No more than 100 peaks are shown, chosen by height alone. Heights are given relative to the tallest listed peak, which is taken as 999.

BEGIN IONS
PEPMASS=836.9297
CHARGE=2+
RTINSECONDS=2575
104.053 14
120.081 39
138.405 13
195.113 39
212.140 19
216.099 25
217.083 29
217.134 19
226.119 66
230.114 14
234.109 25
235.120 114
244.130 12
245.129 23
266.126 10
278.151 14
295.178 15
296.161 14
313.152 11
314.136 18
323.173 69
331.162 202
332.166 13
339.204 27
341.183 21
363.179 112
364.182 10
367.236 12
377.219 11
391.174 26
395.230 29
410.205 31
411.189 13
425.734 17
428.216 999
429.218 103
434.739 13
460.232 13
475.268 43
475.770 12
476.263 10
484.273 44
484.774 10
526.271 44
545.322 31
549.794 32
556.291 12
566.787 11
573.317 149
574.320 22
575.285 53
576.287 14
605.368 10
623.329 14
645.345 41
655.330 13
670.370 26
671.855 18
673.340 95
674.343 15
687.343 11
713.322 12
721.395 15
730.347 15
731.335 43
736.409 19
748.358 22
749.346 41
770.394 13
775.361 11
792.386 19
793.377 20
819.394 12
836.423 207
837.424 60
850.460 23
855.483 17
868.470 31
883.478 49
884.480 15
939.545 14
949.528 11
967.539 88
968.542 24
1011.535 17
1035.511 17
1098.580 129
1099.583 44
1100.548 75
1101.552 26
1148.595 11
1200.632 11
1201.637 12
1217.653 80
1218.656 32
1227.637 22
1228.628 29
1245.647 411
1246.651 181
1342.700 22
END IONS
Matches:
1. PHQPLPPTVMFPPQS: firm
Mods: none; Monoisotopic mass: 1671.8443 Da; Mass error: +0.3 ppm; Bonds covered: 11 of 14; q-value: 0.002; Taxon: Bos taurus; Order not fixed by the main ion series: P1-H2, P7-T8, Q14-S15
Fragment ions:
104.05,imm. M
120.08,imm. F
195.11,int PP
216.10,y(2)-H2O
217.08,y(2)-NH3
217.13,int FP-CO
226.12,int QP
234.11,y(2)
235.12,b(2)
245.13,int FP
266.13,int HQ
278.15,int PPT-H2O
296.16,int PPT
313.15,y(3)-H2O
314.14,y(3)-NH3
323.17,int PPQ
331.16,y(3)
332.17,int TVM
339.20,int QPL
363.18,b(3)
364.18,b(3) 13C
395.23,int PPTV
410.21,y(4)-H2O
411.19,y(4)-NH3
425.73,b(8)-H2O^2
428.22,y(4)
429.22,int PTVM
434.74,b(8)^2
460.23,b(4)
475.27,b(9)-H2O^2
475.77,b(9)-H2O^2 13C
476.26,int HQPL
484.27,b(9)^2
484.77,b(9)^2 13C
526.27,int PPTVM
545.32,a(5)
549.79,b(10)^2
556.29,b(5)-NH3
573.32,b(5)
574.32,b(5) 13C
575.29,y(5)
576.29,int PTVMF
605.37,int PLPPTV
623.33,b(11)^2
670.37,b(6)
671.86,b(12)^2
673.34,int PPTVMF
674.34,int PPTVMF 13C
850.46,b(8)-H2O
868.47,b(8)
939.55,a(9)
949.53,b(9)-H2O
967.54,b(9)
968.54,b(9) 13C
1098.58,b(10)
1099.58,b(10) 13C
1100.55,y(10)
1101.55,y(10) 13C
1217.65,a(11)
1218.66,a(11) 13C
1227.64,b(11)-H2O
1228.63,b(11)-NH3
1245.65,b(11)
1246.65,b(11) 13C
1342.70,b(12)

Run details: The biological material was derived from Faecalibacterium duncaniae. Conditions of this sample: strain: A2-165; medium: BHIS-GAC (brain heart infusion, yeast extract, glucose, acetate, cysteine); material: culture supernatant; extract: Oasis HLB solid-phase extraction, 10 kDa filtrate (peptides); time: 25 h (late stationary phase). No protease digestion was performed before the peptides were measured. Instrument: Orbitrap Fusion Lumos; fragmentation: HCD.